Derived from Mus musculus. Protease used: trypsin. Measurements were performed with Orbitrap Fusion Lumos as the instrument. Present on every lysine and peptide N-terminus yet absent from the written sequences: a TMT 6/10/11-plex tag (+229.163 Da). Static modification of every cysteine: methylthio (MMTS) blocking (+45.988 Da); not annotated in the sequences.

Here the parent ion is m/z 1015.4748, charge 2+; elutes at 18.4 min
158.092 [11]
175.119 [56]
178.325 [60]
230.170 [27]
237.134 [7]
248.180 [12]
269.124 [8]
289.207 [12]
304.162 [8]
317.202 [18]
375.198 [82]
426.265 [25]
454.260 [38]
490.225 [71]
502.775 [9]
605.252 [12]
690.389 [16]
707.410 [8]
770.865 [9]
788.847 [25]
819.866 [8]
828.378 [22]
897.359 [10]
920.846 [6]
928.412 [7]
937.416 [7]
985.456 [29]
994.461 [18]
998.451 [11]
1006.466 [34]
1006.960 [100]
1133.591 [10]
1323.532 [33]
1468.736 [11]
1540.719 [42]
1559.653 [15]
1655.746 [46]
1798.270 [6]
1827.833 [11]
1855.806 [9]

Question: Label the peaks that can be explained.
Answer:
158.092 → y1-NH3
175.119 → y1
230.170 → cleaved tag
289.207 → a1
304.162 → y2
317.202 → b1
375.198 → y3
426.265 → a2
454.260 → b2
490.225 → y4
502.775 → b7++
605.252 → y5
690.389 → b4-NH3
707.410 → b4
770.865 → b11++
788.847 → y13++
819.866 → b12-NH3++
828.378 → b12++
897.359 → y7
928.412 → b14++
1006.466 → parent-H2O++
1006.960 → parent-NH3++
1133.591 → b8
1323.532 → y11
1540.719 → b11
1559.653 → y13-NH3
1655.746 → b12

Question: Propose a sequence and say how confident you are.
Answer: SHPRPAEEYEDDAER
Confidence: firm, 99%
Other possibilities: none